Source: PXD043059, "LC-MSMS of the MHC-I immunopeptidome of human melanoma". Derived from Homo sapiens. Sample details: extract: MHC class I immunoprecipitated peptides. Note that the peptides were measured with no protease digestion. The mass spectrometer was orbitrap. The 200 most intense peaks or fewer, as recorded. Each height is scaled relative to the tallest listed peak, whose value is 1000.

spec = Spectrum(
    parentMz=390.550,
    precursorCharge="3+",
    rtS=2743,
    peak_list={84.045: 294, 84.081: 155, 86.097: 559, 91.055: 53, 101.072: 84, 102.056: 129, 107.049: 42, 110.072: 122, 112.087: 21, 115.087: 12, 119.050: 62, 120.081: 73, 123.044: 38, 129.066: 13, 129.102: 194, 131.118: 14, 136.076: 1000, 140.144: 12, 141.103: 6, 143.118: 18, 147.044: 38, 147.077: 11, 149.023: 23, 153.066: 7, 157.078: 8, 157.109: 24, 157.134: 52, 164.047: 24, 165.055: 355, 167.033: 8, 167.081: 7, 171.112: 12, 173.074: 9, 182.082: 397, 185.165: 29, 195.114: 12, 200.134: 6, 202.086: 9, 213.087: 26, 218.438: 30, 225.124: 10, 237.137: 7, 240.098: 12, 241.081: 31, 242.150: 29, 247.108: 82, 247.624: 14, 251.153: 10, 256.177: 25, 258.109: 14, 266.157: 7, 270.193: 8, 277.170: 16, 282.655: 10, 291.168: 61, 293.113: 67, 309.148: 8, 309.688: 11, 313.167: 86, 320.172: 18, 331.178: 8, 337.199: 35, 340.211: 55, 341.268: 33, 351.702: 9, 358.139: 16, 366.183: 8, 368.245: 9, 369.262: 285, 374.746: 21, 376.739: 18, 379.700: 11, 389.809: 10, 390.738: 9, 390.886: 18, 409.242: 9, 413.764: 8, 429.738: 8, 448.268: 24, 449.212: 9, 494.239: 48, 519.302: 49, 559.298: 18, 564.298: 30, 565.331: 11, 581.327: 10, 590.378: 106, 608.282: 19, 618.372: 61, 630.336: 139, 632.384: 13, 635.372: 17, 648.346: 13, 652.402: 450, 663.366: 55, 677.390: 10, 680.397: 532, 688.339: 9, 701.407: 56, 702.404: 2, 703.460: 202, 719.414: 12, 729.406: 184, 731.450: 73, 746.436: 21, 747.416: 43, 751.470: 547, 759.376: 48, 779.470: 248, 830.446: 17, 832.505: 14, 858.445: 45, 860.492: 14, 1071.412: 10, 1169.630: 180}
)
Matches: {"RYKAVLQEY": "99%"}
Modifications: none; Formula: C54H84N14O15; Calculated monoisotopic mass: 1168.6241 Da; From protein: E3 ubiquitin-protein ligase TRIM32 (TRIM32, Q13049); Residues: 180-188; Observed mass: 1168.628 Da; Order taken from the database: R1-Y2, Q7-E8
Ions assigned: 84.045: E-H2O immonium | 84.081: K-NH3 immonium | 86.097: L/I immonium | 101.072: Q immonium | 102.056: E immonium | 112.087: R-NH3 immonium | 136.076: Y immonium | 182.082: y1 | 251.153: b4-H2O(2+) | 293.113: y2-H2O | 309.688: b5(2+) | 320.172: b2 | 448.268: b3 | 519.302: b4 | 590.378: a5 | 618.372: b5 | 703.460: a6 | 731.450: b6 | 1169.630: prec